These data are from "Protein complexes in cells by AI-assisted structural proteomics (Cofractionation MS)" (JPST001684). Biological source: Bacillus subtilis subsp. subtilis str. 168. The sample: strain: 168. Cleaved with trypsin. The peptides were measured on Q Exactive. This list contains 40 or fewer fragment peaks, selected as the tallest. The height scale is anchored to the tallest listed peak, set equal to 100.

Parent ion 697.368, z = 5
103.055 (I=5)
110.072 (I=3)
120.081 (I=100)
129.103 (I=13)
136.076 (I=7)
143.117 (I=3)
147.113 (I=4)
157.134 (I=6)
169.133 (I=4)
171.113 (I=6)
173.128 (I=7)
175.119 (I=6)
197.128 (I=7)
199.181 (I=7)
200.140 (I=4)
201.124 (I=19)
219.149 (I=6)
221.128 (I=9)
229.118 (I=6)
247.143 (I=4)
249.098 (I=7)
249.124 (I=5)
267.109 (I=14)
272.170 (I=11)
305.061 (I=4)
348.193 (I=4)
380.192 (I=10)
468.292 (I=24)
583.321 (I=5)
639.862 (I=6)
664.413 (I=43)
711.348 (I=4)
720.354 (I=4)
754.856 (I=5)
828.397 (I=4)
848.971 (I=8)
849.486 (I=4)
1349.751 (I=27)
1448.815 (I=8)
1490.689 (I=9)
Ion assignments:
175.119 y1 +R
272.170 y2 +P
468.292 y4 +PV
664.413 y6 +PV
583.321 y11++
639.862 y12++ +L
1349.751 y13 +A
1448.815 y14 +V
848.971 y16++ +TF
267.109 b2 +EH
380.192 b3 +L
720.354 b13++
249.098 b2-H2O
711.348 b13-H2O++
754.856 b14-H2O++
828.397 b15-H2O++
143.117 int. VA-CO
169.133 int. PV-CO
171.113 int. VA
197.128 int. PV
201.124 int. LD-CO
219.149 int. FV-CO
221.128 int. TF-CO
229.118 int. LD
247.143 int. FV
249.124 int. TF
348.193 int. SFL
110.072 imm(H)
120.081 imm(F)
Sequence: EHLMTGERELAATSFLTFVALDSNGKPVPVPR
Conf.: probable
Modifications: none; Formula: C155H248N42O47S; Monoisotopic mass: 3481.8028 Da; Bonds covered: 12 of 31; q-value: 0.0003; Source protein: Uncharacterized acyl-CoA thioester hydrolase YkhA (ykhA, P49851); Residues whose order the peaks leave open: E1-H2, M4-T13, S14-L16, T17-F18, D22-K26, P27-V28, P29-V30